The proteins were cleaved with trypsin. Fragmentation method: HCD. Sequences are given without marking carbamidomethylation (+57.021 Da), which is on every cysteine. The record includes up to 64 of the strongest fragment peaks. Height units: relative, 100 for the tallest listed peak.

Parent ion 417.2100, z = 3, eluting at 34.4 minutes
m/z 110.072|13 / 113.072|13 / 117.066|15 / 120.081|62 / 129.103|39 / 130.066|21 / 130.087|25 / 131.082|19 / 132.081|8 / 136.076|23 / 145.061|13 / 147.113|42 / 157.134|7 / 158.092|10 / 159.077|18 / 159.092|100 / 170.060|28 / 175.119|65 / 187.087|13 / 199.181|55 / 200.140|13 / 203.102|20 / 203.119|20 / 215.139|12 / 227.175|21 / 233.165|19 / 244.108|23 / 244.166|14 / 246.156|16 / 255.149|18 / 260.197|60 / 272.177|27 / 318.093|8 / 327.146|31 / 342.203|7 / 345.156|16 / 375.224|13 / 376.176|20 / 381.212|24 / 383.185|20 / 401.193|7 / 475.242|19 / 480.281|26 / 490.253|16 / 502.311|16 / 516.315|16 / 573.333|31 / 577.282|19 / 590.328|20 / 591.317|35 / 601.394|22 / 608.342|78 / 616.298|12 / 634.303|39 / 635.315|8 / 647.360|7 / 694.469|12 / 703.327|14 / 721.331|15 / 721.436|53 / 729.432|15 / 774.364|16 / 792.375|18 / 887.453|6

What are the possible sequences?
GTWLASGSDDLK
Est. probability: 0.90

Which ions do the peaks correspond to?
y1-H2O	129.103
y1-NH3	130.087
a2	131.082
y1	147.113
b2	159.077
imm W	159.092
y2	260.197
internal SDD	318.093
b3-H2O	327.146
b3	345.156
y3	375.224
y4	490.253
y5	577.282
y6	634.303
y7-H2O	703.327
y7	721.331
y8-H2O	774.364
y8	792.375
y9-H2O	887.453